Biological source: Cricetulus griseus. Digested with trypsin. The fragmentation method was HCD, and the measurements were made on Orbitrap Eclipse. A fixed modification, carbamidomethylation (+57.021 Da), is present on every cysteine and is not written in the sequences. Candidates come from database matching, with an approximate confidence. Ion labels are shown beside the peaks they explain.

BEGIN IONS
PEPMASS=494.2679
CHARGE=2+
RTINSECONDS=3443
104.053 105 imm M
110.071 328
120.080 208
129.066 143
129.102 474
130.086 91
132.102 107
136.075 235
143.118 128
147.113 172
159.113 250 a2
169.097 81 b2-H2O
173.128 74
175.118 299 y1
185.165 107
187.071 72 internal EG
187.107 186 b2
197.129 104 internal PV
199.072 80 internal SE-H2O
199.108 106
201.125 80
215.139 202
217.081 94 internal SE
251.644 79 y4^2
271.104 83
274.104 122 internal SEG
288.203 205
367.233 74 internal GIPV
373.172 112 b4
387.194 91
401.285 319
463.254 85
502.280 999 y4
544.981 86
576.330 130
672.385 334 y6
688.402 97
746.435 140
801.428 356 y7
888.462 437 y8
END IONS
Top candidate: VSEGIPVMR
Posterior probability: 99%
PTMs: none | Cleavages seen: 6 of 8 | Order taken from the database: P6-M8